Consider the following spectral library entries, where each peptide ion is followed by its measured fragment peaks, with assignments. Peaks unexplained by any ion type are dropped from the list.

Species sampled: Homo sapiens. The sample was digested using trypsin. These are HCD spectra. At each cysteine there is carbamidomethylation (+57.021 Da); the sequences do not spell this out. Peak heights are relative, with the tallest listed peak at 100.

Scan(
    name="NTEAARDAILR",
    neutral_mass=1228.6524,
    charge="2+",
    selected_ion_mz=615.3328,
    peaks=[(158.092, 12, "y1-NH3"), (175.119, 96, "y1"), (188.103, 17, "a2"), (216.098, 25, "b2"), (271.176, 17, "y2-NH3"), (288.203, 8, "y2"), (443.266, 33, "y8++"), (472.324, 45, "y4"), (587.351, 13, "y5"), (606.328, 26, "parent-H2O++"), (606.820, 100, "parent-NH3++"), (726.425, 9, "y6-NH3"), (758.341, 41, "b7"), (797.464, 19, "y7-NH3"), (829.377, 13, "b8"), (868.499, 34, "y8-NH3"), (914.468, 7, "a9"), (942.462, 28, "b9"), (997.541, 23, "y9-NH3"), (1027.553, 21, "a10"), (1055.547, 39, "b10")]
)
Conf.: very strong, 99%

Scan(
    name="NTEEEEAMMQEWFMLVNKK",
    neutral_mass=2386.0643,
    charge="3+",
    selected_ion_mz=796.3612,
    peaks=[(120.081, 89, "imm. F"), (129.102, 100, "y1-H2O"), (159.092, 27, "imm. W"), (216.098, 24, "b2"), (389.251, 14, "y3"), (488.319, 8, "y4"), (601.403, 7, "y5"), (828.413, 7, "y13++"), (879.515, 16, "y7"), (892.933, 7, "y14++"), (1065.600, 13, "y8"), (1194.630, 13, "y9"), (1322.693, 10, "y10"), (1453.740, 11, "y11")]
)
Conf.: very strong, 99%